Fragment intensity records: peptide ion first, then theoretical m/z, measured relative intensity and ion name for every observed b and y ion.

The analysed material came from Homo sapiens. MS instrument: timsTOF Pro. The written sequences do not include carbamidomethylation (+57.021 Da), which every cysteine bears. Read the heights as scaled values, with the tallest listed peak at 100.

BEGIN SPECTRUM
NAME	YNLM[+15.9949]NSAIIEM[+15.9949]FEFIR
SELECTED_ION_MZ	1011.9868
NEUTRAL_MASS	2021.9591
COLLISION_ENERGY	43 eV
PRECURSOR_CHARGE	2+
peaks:
- 1485.7406[14] = y12
- 1312.5912[37] = b11
- 1284.6656[21] = y10
- 1213.6285[46] = y9
- 1165.5558[59] = b10
- 1100.5444[63] = y8
- 1036.5132[49] = b9
- 987.4604[49] = y7
- 923.4291[67] = b8
- 858.4178[35] = y6
- 810.3451[49] = b7
- 739.3079[29] = b6
- 711.3824[59] = y5
- 652.2759[39] = b5
- 564.3140[53] = y4
- 538.2330[87] = b4
- 435.2714[100] = y3
- 391.1976[50] = b3
- 288.2030[91] = y2
- 278.1135[84] = b2
END SPECTRUM

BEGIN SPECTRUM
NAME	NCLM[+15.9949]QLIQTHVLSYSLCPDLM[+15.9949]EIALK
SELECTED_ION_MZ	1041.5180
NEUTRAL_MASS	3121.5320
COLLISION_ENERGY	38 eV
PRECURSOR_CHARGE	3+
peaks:
- 1467.7446[10] = b12
- 1424.7365[11] = y24++
- 1405.7065[33] = y12
- 1368.1945[56] = y23++
- 1318.6746[10] = y11
- 1294.6768[46] = y22++
- 1275.5966[41] = b21++
- 1230.6475[50] = y21++
- 1205.5905[68] = y10
- 1174.1055[48] = y20++
- 1145.5369[19] = b19++
- 1117.5635[83] = y19++
- 1053.5342[85] = y18++
- 1045.5598[100] = y9
- 1039.4971[94] = b17++
- 1017.4856[52] = b8
- 959.4817[33] = b16++
- 948.5070[51] = y8
- 934.4808[35] = y16++
- 902.9396[50] = b15++
- 889.4270[45] = b7
- 884.9466[30] = y15++
- 859.4236[45] = b14++
- 833.4801[57] = y7
- 828.4046[86] = y14++
- 784.8885[65] = y13++
- 777.8920[57] = b13++
- 776.3430[43] = b6
- 734.3760[91] = b12++
- 720.3961[43] = y6
- 703.3569[56] = y12++
- 677.8339[73] = b11++
- 663.2589[50] = b5
- 659.8409[74] = y11++
- 603.2989[82] = y10++
- 573.3607[32] = y5
- 535.2003[69] = b4
- 523.2836[68] = y9++
- 444.3181[21] = y4
- 388.1649[49] = b3
- 331.2340[71] = y3
- 275.0808[22] = b2
- 260.1969[76] = y2
END SPECTRUM

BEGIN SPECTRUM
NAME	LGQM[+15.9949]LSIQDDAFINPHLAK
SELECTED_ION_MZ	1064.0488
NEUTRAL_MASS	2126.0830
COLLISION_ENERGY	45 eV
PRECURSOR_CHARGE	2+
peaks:
- 1562.7520[9] = b14
- 1368.6907[26] = y12
- 1335.6249[60] = b12
- 1240.6321[39] = y11
- 1188.5565[8] = b11
- 1125.6051[21] = y10
- 1117.5194[29] = b10
- 1010.5782[42] = y9
- 1002.4924[55] = b9
- 939.5411[22] = y8
- 887.4655[42] = b8
- 792.4727[47] = y7
- 759.4069[22] = b7
- 679.3886[71] = y6
- 646.3229[42] = b6
- 565.3456[100] = y5
- 559.2908[43] = b5
- 468.2929[46] = y4
- 446.2068[72] = b4
- 331.2340[53] = y3
- 299.1714[60] = b3
END SPECTRUM

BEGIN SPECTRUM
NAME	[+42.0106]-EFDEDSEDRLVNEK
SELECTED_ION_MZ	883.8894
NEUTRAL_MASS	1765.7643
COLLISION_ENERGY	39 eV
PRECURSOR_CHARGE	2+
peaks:
- 1278.5121[26] = b10
- 1204.5804[48] = y10
- 1089.5535[10] = y9
- 1002.5214[62] = y8
- 873.4789[48] = y7
- 758.4519[64] = y6
- 678.2253[66] = b5
- 602.3508[41] = y5
- 563.1984[35] = b4
- 489.2667[88] = y4
- 434.1558[26] = b3
- 390.1983[100] = y3
- 319.1288[42] = b2
- 276.1554[82] = y2
END SPECTRUM

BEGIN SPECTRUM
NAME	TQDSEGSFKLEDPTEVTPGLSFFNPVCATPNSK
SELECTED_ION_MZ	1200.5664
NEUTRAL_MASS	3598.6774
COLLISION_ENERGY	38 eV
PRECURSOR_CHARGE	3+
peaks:
- 1581.7729[43] = y14
- 1527.7054[23] = b28++
- 1492.1869[63] = b27++
- 1468.6890[57] = y13
- 1448.2153[25] = y26++
- 1412.1716[40] = b26++
- 1381.6569[24] = y12
- 1337.5856[11] = b12
- 1314.1111[60] = b24++
- 1310.6337[71] = y24++
- 1257.0896[31] = b23++
- 1234.5885[26] = y11
- 1222.5586[55] = b11
- 1189.5703[52] = y22++
- 1183.5553[75] = b22++
- 1132.0568[41] = y21++
- 1110.0211[47] = b21++
- 1093.5160[22] = b10
- 1087.5200[42] = y10
- 1083.5304[42] = y20++
- 1066.5051[100] = b20++
- 1009.9631[53] = b19++
- 981.4524[59] = b18++
- 973.4772[45] = y9
- 968.4853[73] = y18++
- 932.9260[87] = b17++
- 918.9511[100] = y17++
- 882.4022[42] = b16++
- 868.4272[86] = y16++
- 832.8679[53] = b15++
- 777.3560[13] = y7
- 734.8481[65] = y13++
- 618.2366[11] = b6
- 617.3253[55] = y6
- 561.2151[36] = b5
- 546.2882[97] = y5
- 544.2637[92] = y10++
- 487.2422[70] = y9++
- 445.2405[90] = y4
- 230.1135[57] = b2
END SPECTRUM

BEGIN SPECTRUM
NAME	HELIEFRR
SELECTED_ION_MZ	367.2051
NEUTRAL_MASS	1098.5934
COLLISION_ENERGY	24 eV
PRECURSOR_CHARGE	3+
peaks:
- 720.4152[50] = y5
- 622.3195[32] = b5
- 607.3311[52] = y4
- 493.2769[20] = b4
- 481.7745[100] = y7++
- 417.2532[68] = y6++
- 380.1928[48] = b3
- 360.7112[78] = y5++
- 267.1088[44] = b2
- 239.6479[34] = y3++
END SPECTRUM